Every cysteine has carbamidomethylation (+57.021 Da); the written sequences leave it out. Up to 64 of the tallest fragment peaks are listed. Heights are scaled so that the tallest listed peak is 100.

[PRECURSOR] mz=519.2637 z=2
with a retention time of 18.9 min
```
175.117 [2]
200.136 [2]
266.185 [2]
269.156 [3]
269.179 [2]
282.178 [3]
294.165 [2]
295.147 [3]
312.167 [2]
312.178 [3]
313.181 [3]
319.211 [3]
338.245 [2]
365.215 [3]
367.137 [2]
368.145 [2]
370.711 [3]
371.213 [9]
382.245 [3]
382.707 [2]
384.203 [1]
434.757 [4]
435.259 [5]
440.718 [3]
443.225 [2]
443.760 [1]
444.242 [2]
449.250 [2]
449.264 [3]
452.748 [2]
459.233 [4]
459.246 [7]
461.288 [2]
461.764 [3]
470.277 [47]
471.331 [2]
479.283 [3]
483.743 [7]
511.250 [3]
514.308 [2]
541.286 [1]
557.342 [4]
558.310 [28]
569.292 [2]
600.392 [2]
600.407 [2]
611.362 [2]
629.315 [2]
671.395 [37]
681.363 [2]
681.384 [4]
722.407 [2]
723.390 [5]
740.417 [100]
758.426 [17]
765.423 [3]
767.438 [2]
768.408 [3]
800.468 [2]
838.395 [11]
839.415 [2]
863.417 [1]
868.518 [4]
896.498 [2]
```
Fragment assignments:
175.117 → y1
200.136 → b2
269.156 → b3-98
294.165 → y2-18
295.147 → y2-17
312.178 → y2
367.137 → b3
370.711 → y6-98(2+)
382.245 → b4-98
384.203 → internal-VFH
434.757 → y7-98(2+)
459.246 → y3
470.277 → parent-98(2+)
483.743 → y7(2+)
541.286 → y4-17
558.310 → y4
671.395 → y5
740.417 → y6-98
838.395 → y6
863.417 → b7
868.518 → y7-98
Leading candidate: AKS[Phospho]IVFHR (0.99)
Modifications: phosphorylation on S3; Molecular formula: C44H73N14O13P; Explained intensity: 68%; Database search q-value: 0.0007; Measured neutral mass: 1036.513 Da; Stretches of unproven order: none

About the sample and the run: The origin of the sample is Homo sapiens. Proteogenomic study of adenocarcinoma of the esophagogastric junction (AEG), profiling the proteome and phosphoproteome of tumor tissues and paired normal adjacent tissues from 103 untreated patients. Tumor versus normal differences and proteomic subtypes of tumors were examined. The protein sample was treated with trypsin for digestion. The instrument used was autoflex.